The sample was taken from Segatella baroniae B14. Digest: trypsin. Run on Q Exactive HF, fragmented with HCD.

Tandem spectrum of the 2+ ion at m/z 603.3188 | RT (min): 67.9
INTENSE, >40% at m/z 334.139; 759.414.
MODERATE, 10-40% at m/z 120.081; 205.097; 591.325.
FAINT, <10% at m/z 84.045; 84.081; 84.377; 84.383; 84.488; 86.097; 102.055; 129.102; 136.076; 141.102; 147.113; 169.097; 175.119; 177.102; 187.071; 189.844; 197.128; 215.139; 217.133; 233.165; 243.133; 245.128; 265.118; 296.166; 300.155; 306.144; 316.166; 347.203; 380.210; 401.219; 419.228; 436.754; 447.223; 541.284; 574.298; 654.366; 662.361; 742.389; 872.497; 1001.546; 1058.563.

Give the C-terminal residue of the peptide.
Arginine (R).

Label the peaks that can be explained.
y1 +R at 175.119; y3 +AT at 347.203; y5 +PF at 591.325; y5++ at 296.166; y6 +A at 662.361; y7 +P at 759.414; y7++ at 380.210; y8 +L at 872.497; y8++ at 436.754; y9 +E at 1001.546; y10 +G at 1058.563; b2 +FG at 205.097; b3 +E at 334.139; b4 +L at 447.223; y5-NH3 at 574.298; y7-NH3 at 742.389; a2 at 177.102; a3 at 306.144; a4 at 419.228; internal-PA-CO at 141.102; internal-PA at 169.097; internal-GE at 187.071; internal-EL-CO at 215.139; internal-PF-CO at 217.133; internal-EL at 243.133; internal-PF at 245.128; internal-GEL at 300.155; internal-APF at 316.166; imm. E-H2O at 84.045; imm. L/I at 86.097; imm. E at 102.055; imm. F at 120.081

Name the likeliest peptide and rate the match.
#1 FGELPAPFATR (confidence 99%)